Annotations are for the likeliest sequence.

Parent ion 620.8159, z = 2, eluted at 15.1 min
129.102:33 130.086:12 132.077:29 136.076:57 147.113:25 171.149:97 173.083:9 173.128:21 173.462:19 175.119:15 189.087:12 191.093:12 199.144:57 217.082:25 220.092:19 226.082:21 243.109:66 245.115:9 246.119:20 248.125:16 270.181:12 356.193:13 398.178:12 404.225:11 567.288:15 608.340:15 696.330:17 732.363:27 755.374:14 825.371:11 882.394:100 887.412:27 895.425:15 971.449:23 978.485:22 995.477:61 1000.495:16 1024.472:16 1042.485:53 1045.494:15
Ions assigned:
y1-H2O	129.10
y1-NH3	130.09
imm Y	136.08
y1	147.11
a2	171.15
b2	199.14
b3	270.18
y6	608.34
y7	755.37
y9	971.45
y10-CH4SO	978.49
y10-H2O	1024.47
y10	1042.49
Ranked matches:
- VVASEM[Oxidation]GAYAVK (90%)
Theoretical neutral mass: 1239.6169 Da | Precursor mass error: +0.3 ppm | Bond coverage: 5 of 11 | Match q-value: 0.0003 | Measured neutral mass: 1239.617 Da

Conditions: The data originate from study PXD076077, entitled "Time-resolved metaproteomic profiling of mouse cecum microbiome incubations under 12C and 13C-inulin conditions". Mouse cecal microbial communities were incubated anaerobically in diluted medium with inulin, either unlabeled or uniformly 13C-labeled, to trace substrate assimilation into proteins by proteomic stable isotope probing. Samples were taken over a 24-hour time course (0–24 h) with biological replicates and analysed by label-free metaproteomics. Digested with trypsin. The spectra come from Orbitrap Fusion, and fragmentation was by HCD.